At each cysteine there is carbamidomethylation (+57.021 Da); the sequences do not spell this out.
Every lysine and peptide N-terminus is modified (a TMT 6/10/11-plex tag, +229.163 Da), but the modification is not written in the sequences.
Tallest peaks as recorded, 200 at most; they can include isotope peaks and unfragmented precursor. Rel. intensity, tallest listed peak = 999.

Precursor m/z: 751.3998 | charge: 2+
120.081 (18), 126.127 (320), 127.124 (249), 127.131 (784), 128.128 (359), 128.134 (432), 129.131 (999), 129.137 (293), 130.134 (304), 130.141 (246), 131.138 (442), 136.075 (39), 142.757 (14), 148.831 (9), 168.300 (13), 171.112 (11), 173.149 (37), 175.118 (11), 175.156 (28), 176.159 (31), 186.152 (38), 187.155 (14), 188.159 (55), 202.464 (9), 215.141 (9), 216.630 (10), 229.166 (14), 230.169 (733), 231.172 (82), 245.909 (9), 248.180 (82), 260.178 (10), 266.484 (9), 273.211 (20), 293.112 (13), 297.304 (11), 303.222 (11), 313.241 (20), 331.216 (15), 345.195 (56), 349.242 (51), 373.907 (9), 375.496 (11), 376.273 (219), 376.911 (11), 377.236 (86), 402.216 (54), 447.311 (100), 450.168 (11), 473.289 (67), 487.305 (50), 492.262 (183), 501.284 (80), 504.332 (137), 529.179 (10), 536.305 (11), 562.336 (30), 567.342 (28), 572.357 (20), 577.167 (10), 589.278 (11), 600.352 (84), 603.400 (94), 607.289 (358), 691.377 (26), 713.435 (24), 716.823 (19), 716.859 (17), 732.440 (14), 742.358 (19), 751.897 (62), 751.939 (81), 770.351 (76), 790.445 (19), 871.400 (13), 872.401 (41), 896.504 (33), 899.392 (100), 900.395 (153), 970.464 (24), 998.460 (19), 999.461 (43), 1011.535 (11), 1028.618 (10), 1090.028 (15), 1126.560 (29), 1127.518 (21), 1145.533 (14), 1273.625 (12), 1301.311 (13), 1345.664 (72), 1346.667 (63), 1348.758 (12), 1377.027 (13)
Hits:
#1 FDDYEVGAK (tentative)
#2 FDDYVEGAK (doubtful)
These differ by one swap of neighbours.
Labelled peaks, taking the likeliest candidate: [(120.081, "Imm-F"), (126.127, "reporter ion"), (127.124, "reporter ion"), (127.131, "reporter ion"), (128.128, "reporter ion"), (128.134, "reporter ion"), (129.131, "reporter ion"), (129.137, "reporter ion"), (130.134, "reporter ion"), (130.141, "reporter ion"), (131.138, "reporter ion"), (136.075, "Imm-Y"), (230.169, "whole tag"), (231.172, "whole tag isotope"), (349.242, "a1"), (376.273, "y1"), (377.236, "b1"), (447.311, "y2"), (487.305, "y3-NH3"), (492.262, "b2"), (504.332, "y3"), (589.278, "b3-H2O"), (603.400, "y4"), (607.289, "b3"), (732.440, "y5"), (742.358, "a4"), (770.351, "b4"), (871.400, "a5"), (899.392, "b5"), (970.464, "a6"), (998.460, "b6")]

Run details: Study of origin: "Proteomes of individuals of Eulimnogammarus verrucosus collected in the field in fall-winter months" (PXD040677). Experimental condition: organism: Eulimnogammarus verrucosus; material: whole body; setting: lake littoral, field collected. Enzymatic digestion was performed using trypsin. Which instrument? Q Exactive HF. Where isotope peaks gave a fragment's charge, it was converted to its singly charged m/z.